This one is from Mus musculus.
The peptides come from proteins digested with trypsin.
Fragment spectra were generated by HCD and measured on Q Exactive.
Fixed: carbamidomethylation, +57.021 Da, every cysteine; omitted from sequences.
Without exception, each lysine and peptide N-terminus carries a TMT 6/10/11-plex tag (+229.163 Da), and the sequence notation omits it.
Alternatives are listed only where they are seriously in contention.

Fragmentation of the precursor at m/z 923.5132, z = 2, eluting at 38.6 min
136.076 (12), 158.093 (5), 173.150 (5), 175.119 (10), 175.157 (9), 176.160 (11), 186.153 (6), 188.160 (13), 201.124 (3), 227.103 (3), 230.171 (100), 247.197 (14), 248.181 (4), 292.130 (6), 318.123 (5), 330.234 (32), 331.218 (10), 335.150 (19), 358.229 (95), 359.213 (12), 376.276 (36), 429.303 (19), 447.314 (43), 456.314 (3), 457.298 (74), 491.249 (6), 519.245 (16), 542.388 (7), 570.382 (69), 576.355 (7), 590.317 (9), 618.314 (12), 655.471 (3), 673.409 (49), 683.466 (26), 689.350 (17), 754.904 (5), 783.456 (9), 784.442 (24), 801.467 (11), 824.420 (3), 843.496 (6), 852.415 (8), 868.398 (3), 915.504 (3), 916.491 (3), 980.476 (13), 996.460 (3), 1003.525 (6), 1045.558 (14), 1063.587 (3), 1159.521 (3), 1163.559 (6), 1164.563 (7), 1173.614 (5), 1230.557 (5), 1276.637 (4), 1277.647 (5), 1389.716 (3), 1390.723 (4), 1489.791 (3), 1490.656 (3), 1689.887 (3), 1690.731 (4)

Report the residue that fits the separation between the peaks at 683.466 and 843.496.
That is a gap of 160.030, so it matches cysteine (C) with carbamidomethylation (residue mass 160.031).

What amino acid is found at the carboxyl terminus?
Lysine, i.e. K.

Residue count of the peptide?
Its length is 12 residues.

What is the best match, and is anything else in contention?
QVLICSDQPEAK - 0.99

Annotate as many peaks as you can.
227.103 -> internal PE | 230.171 -> tag ion | 330.234 -> a1 | 358.229 -> b1 | 376.276 -> y1 | 429.303 -> a2 | 447.314 -> y2 | 457.298 -> b2 | 542.388 -> a3 | 570.382 -> b3 | 576.355 -> y3 | 655.471 -> a4 | 673.409 -> y4 | 683.466 -> b4 | 783.456 -> y5-H2O | 784.442 -> y5-NH3 | 801.467 -> y5 | 843.496 -> b5 | 916.491 -> y6 | 1003.525 -> y7 | 1045.558 -> b7 | 1163.559 -> y8 | 1164.563 -> y8 isotope | 1173.614 -> b8 | 1276.637 -> y9 | 1277.647 -> y9 isotope | 1389.716 -> y10 | 1390.723 -> y10 isotope
Probable second peptide in the scan: ECVAYQYQLECR (2+, m/z 924.44): 175.119 -> y1 | 335.150 -> y2 | 519.245 -> b2 | 618.314 -> b3 | 689.350 -> b4 | 852.415 -> b5 | 868.398 -> y6 | 980.476 -> b6 | 996.460 -> y7 | 1159.521 -> y8 | 1230.557 -> y9